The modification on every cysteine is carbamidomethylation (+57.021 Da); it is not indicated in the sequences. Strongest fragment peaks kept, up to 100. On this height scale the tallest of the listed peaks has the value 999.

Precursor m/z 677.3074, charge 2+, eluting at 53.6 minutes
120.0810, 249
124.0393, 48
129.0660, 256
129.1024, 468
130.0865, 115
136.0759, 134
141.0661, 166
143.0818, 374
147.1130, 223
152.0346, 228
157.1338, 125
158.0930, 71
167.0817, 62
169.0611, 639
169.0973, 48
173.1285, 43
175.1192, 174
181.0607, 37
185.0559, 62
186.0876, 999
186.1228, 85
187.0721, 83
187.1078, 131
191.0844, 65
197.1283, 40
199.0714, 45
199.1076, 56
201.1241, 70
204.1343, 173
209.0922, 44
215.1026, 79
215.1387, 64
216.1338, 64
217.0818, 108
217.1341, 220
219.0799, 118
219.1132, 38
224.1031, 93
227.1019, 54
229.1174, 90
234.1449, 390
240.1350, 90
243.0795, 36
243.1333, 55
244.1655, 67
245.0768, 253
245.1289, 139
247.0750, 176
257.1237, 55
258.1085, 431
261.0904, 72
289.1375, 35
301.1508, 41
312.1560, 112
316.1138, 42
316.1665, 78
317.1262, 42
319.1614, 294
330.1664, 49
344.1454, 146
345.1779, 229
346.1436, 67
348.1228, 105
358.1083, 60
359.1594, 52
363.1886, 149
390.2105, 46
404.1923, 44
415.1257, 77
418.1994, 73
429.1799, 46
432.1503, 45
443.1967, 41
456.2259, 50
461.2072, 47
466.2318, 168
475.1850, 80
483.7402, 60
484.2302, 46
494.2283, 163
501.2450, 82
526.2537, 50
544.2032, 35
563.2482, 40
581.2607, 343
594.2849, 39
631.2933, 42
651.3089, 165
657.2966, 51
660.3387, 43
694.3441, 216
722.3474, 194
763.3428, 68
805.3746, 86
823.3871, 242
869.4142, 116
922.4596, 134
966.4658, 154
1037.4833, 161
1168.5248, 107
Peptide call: GQMDVELSMESK, probability 0.99
Molecular formula: C54H92N14O22S2
Precursor mass error: +3.7 ppm
Intensity explained: 43%
Backbone bonds with an ion: 10 of 11
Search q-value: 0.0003
Protein's organism: Treponema denticola
Assignments: 186.0876 -> b2, 169.0611 -> b2-NH3, 129.1024 -> y1-H2O, 234.1449 -> y2, 581.2607 -> y5, 823.3871 -> y7, 345.1779 -> y3-H2O, 147.1130 -> y1, 694.3441 -> y6, 494.2283 -> y4, 1037.4833 -> y9, 363.1886 -> y3, 344.1454 -> internal DVE, 922.4596 -> y8, 130.0865 -> y1-NH3, 312.1560 -> internal ELS-H2O, 1168.5248 -> y10, 348.1228 -> internal SME, 805.3746 -> y7-H2O, 475.1850 -> internal MDVE, 415.1257 -> b4-NH3, 158.0930 -> a2, 346.1436 -> internal MDV, 216.1338 -> y2-H2O, 330.1664 -> internal ELS, 461.2072 -> internal ELSM, 317.1262 -> b3, 563.2482 -> y5-H2O

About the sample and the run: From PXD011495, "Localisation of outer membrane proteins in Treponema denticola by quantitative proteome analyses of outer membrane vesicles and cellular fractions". Material from Treponema denticola ATCC 35405 was analysed. Conditions of this sample: strain: ATCC 35405. The proteins underwent trypsin digestion. The instrument in this experiment was Q Exactive; ions were fragmented by HCD.